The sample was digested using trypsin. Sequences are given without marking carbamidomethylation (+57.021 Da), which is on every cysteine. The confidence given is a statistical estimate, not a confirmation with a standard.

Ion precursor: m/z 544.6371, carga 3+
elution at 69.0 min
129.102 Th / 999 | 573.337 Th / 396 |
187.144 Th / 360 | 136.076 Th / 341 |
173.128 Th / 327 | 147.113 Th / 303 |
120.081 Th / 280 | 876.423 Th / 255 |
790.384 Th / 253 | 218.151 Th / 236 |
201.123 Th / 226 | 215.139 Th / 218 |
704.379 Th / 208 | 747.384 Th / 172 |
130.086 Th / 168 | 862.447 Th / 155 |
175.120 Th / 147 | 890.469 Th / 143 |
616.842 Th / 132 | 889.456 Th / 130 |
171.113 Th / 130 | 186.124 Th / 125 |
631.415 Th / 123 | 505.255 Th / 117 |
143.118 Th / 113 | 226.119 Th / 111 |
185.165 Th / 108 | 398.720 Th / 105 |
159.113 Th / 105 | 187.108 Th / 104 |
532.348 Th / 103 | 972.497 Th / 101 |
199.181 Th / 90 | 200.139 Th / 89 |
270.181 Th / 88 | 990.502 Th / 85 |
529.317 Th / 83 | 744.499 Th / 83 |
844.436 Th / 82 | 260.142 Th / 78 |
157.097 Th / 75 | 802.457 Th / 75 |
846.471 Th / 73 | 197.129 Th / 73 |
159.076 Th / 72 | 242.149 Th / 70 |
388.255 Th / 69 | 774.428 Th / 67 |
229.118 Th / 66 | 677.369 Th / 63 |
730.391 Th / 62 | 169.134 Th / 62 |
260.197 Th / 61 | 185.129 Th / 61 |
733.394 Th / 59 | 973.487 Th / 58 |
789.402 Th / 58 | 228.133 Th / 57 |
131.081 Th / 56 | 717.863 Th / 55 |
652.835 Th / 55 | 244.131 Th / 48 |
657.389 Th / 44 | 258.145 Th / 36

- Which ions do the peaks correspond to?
  147.11 → y1
218.15 → y2
388.26 → y4
573.34 → y6
704.38 → y7
862.45 → y9
990.50 → y11
260.14 → b2
529.32 → b5
129.10 → y1-H2O
130.09 → y1-NH3
200.14 → y2-H2O
201.12 → y2-NH3
844.44 → y9-H2O
972.50 → y11-H2O
973.49 → y11-NH3
242.15 → internal-IGA
270.18 → internal-VGI

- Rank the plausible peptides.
    MKVGIIGAGTMGQGIAK (0.99)

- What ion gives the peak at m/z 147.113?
  m/z: 147.113 | Ion: y1 | Description: the last residue (K), charge 1+

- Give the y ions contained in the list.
  y1, y2, y4, y6, y7, y9 and y11.

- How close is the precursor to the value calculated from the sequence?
  theoretical_mz=544.6372; error=-0.2 ppm.